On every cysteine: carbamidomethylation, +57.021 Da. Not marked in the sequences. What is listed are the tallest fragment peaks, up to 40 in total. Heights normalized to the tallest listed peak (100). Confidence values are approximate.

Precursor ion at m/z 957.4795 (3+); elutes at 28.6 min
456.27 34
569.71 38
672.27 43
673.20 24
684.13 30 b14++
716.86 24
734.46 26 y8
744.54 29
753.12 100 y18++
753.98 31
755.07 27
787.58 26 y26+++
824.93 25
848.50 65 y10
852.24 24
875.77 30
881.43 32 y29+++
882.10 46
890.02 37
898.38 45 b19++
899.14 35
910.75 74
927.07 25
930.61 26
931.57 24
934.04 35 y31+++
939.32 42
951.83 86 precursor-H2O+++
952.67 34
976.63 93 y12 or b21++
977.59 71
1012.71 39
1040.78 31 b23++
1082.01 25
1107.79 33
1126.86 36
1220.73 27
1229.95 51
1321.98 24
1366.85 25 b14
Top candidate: AASPSPAKDRNEAAPSTGSVGAGGLTGSGATK (prob. 60%); else anything else (prob. 40%)
Precursor neutral mass: 2869.417 Da

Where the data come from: The sample was sourced from Methylorubrum extorquens PA1. Sample details: strain: PA1; material: bacterial cells. Protease used: trypsin. Mass spectrometer: Orbitrap Fusion. Fragmentation method: HCD. Fragment masses are of low resolution, good to about 0.5 m/z.